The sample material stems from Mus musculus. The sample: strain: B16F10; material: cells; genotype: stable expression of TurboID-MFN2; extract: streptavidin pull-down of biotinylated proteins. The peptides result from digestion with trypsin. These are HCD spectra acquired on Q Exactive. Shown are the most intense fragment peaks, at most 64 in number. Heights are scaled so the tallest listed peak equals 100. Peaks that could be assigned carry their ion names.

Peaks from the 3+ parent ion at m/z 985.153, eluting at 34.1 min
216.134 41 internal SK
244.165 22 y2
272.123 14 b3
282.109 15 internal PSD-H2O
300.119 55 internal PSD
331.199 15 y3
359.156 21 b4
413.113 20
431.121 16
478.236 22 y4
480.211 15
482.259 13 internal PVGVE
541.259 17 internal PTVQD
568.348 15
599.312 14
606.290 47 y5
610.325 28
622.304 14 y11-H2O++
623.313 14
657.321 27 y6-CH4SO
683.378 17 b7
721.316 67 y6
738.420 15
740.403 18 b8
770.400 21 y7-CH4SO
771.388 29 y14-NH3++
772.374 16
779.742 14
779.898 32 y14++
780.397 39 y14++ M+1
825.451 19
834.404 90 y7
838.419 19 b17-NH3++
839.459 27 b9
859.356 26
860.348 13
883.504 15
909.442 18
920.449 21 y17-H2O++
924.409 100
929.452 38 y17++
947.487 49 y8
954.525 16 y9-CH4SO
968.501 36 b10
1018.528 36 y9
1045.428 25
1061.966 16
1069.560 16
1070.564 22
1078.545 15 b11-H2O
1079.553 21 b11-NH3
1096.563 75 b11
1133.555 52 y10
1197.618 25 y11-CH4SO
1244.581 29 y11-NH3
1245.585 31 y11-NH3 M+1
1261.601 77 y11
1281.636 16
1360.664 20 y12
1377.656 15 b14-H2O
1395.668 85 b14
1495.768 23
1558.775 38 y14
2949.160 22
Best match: DGVSKPVGVEQPSDPTVQDALLDQM[Oxidation]SPK
Confidence in the match: secure, 99%
Matched intensity: 73%
Bonds covered: 19 of 27
Protein's organism: Mus musculus
Residues the ladder does not order: D1-V3, K5-V7, P12-D14, P15-T16, P27-K28